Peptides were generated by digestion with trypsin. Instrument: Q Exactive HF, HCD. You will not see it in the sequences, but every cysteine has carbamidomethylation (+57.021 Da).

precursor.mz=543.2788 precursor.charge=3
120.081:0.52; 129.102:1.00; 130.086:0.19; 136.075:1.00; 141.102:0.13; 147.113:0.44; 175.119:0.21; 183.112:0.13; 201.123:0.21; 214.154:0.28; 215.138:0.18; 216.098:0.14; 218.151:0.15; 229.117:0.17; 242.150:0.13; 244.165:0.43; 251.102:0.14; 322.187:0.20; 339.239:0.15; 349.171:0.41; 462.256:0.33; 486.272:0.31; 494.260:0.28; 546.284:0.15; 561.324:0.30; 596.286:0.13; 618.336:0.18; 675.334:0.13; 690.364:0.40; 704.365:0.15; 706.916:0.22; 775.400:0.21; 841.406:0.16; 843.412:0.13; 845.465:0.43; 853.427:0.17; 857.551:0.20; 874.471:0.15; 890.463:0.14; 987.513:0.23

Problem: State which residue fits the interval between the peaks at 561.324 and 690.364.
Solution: The gap amounts to 129.040; the matching residue is glutamate (E) at residue mass 129.043.

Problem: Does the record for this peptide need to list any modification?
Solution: Nope.

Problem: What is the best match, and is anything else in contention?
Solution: FKEVAEAYEVLSDK
Confidence in the match: 0.99

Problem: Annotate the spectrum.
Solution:
y1 147.113
y3 349.171
y4 462.256
y5 561.324
y6 690.364
y7 853.427
b6 704.365
b7 775.400
y1-H2O 129.102
y1-NH3 130.086
b4-H2O 486.272
b12-NH3²⁺ 675.334
internal LS-H2O 183.112
internal LS 201.123
internal EV 229.117
F immonium 120.081
Y immonium 136.075

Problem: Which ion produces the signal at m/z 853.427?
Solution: At m/z 853.427 the ion is y7, which denotes the last 7 residues (YEVLSDK), charge 1+.